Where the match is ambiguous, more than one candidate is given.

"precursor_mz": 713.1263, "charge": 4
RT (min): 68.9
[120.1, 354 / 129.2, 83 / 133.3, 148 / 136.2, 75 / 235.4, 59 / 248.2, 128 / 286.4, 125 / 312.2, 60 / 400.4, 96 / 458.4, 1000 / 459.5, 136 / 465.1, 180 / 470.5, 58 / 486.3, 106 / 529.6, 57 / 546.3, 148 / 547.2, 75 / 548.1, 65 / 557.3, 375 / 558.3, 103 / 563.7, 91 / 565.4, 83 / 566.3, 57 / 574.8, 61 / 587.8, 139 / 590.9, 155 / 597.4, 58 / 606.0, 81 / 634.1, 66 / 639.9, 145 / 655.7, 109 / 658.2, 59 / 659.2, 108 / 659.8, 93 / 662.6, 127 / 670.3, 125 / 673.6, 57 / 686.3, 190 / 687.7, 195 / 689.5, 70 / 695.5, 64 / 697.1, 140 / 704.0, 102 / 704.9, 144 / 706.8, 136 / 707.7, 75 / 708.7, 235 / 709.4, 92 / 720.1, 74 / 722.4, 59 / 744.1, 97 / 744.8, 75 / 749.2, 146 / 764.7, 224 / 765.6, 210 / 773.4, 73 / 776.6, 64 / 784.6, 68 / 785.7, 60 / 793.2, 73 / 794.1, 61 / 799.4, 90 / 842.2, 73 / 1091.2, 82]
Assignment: SRDVEVLEGKPIYVDC[Carbamidomethyl]FGNLVPLTK selected as M+1 (toss-up, 60%) / SRDVEVLEGKPIYVDC[Carbamidomethyl]FGN[Deamidated]LVPLTK (long shot, 25%)
Precursor neutral mass: 2848.476 Da (M+1 peak)
Peaks accounted for, assuming the first: 120.1 immonium F, 136.2 immonium Y, 248.2 y2, 400.4 b7(2+), 458.4 y4, 459.5 y4 iso1, 465.1 b8(2+), 557.3 y5, 558.3 y5 iso1, 574.8 y10(2+), 606.0 b11(2+), 662.6 b12(2+), 670.3 y6 or b17(3+), 686.3 b6, 708.7 parent-H2O(4+), 744.1 b13(2+), 799.4 b7

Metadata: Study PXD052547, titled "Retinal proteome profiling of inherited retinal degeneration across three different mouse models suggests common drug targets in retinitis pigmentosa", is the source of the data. Species of origin: Mus musculus. The sample: material: retina; genotype: RhoP23H/WT heterozygous; health: retinitis pigmentosa model (autosomal dominant). Digestion of the proteins employed trypsin. The instrument was Orbitrap Fusion Lumos, and the fragmentation method was HCD. Fragment masses are of low resolution, good to about 0.5 m/z.